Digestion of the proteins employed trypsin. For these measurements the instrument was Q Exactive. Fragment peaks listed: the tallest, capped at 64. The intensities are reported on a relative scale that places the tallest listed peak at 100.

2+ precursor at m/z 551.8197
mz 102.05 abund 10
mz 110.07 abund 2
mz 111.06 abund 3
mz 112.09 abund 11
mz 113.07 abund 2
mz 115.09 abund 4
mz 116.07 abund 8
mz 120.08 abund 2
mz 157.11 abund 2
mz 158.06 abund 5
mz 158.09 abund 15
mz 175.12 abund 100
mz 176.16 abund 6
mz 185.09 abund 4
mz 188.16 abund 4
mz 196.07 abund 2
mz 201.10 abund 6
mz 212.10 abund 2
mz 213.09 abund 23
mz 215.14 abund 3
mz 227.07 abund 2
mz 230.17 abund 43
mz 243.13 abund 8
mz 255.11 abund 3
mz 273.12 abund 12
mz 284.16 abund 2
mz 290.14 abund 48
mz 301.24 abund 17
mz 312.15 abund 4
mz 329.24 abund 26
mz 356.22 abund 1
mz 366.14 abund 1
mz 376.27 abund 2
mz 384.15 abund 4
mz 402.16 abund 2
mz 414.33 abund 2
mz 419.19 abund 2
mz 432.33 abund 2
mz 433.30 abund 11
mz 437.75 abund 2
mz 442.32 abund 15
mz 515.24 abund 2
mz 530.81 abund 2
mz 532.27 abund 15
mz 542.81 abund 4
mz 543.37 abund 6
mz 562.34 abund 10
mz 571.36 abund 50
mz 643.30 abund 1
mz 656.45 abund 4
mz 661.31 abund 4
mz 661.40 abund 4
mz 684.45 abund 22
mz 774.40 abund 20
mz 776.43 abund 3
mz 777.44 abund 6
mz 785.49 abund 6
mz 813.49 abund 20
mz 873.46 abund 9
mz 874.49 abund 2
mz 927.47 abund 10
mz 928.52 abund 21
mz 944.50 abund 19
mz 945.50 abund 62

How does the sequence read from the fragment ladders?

The neutral mass is 1101.625 Da for the 2+ precursor at m/z 551.8197.

y ions read from the C-terminal end; the starting point is water plus a proton (19.018):
y1 175.12: +156.10 = R
y2 290.14: +115.02 = D
y3 419.19: +129.05 = E
y4 532.27: +113.08 = L/I
y5 661.31: +129.04 = E
y6 774.40: +113.09 = L/I
From the end of the y ladder to the whole peptide (MH+): 328.23 = V with the terminal +229.16

Beginning at a proton (1.007), read the b ions from the N-terminus:
b1 329.24: +328.23 = V with the terminal +229.16
b2 442.32: +113.08 = L/I
b3 571.36: +129.04 = E
b4 684.45: +113.09 = L/I
b5 813.49: +129.04 = E
b6 928.52: +115.03 = D
MH+ less water exceeds the last b ion by 156.10, corresponding to R

Match: (+229.16)-VLELEDR, calculated mass 1101.623 Da. Caveat: nothing in these steps tells L from I.

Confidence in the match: 99%
Ions assigned:
- Imm-E, 102.05
- Imm-R-NH3, 112.09
- y1-H2O, 157.11
- y1-NH3, 158.09
- y1, 175.12
- int(LE-CO), 215.14
- whole tag, 230.17
- int(LE), 243.13
- y2-NH3, 273.12
- y2, 290.14
- a1, 301.24
- b1, 329.24
- int(LEL), 356.22
- y3-NH3, 402.16
- a2, 414.33
- y3, 419.19
- b2, 442.32
- y4-NH3, 515.24
- y4, 532.27
- p-H2O(2+), 542.81
- a3, 543.37
- b3, 571.36
- y5-H2O, 643.30
- a4, 656.45
- y5, 661.31
- b4, 684.45
- y6, 774.40
- a5, 785.49
- b5, 813.49
- b6, 928.52